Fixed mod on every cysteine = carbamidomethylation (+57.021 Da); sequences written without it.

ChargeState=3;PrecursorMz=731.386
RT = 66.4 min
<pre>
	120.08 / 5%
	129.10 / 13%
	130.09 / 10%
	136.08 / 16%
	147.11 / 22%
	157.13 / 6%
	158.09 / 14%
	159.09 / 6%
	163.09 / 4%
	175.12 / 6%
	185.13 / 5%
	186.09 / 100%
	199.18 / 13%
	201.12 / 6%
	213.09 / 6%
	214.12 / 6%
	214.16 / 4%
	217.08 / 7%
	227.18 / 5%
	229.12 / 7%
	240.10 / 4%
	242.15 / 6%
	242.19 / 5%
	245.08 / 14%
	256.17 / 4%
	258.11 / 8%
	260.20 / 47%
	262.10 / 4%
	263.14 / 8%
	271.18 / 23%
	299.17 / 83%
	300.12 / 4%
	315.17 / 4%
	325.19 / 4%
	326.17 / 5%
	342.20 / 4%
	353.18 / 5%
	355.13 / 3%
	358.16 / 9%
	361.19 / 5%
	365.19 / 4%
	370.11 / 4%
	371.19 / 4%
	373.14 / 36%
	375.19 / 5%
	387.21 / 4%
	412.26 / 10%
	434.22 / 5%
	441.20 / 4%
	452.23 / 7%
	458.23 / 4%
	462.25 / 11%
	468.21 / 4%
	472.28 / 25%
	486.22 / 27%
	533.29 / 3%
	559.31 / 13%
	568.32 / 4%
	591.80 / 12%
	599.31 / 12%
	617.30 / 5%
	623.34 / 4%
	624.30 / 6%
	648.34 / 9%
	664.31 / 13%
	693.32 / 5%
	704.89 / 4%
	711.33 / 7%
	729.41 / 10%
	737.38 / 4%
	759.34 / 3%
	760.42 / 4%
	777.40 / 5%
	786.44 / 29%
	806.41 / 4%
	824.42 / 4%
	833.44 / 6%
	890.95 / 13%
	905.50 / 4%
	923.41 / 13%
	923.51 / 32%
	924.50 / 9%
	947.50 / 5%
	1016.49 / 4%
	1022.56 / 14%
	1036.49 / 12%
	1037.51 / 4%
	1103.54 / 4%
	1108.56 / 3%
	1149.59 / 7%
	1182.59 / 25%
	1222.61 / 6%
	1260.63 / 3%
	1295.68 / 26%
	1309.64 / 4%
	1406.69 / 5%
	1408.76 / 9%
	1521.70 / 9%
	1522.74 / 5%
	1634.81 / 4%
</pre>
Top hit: [Carbamyl]-AALIDEQILCVHGGLSPDIK (99%)
Bonds covered: 15 of 19
From protein: Serine/threonine-protein phosphatase 6 catalytic subunit (PPP6C, O00743)
Position in protein: 152-171
Species: Homo sapiens
Neutral mass: 2191.136 Da
Assigned peaks: 186.09 -> b(2), 299.17 -> b(3), 260.20 -> y(2), 373.14 -> int(DEQ), 786.44 -> y(8), 486.22 -> int(IDEQ), 1295.68 -> y(12), 472.28 -> y(4), 1182.59 -> y(11), 271.18 -> a(3), 147.11 -> y(1), 245.08 -> int(DE), 1022.56 -> y(10), 158.09 -> a(2), 559.31 -> y(5), 199.18 -> int(LI-CO), 129.10 -> y(1)-H2O, 890.95 -> y(16)++, 591.80 -> y(11)++, 462.25 -> y(9)++, 130.09 -> y(1)-NH3, 412.26 -> b(4), 729.41 -> y(7), 358.16 -> int(IDE), 1408.76 -> y(13), 648.34 -> y(12)++, 258.11 -> int(EQ), 229.12 -> int(ID), 217.08 -> int(DE-CO), 833.44 -> y(15)++, 201.12 -> int(LS), 213.09 -> int(PD), 242.15 -> int(QI), 157.13 -> int(AL-CO), 242.19 -> y(2)-H2O, 185.13 -> int(AL), 353.18 -> int(EQI-H2O), 326.17 -> int(PDI), 227.18 -> int(LI), 704.89 -> y(13)++, 387.21 -> int(ILC), 300.12 -> int(SPD), 371.19 -> int(EQI), 315.17 -> int(GGLS), 365.19 -> int(HGGL), 240.10 -> int(EQ-H2O), 214.16 -> int(QI-CO), 342.20 -> int(LID), 355.13 -> int(DEQ-H2O)

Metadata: Sample source (organism): Homo sapiens. The technique used to fragment the peptides was HCD.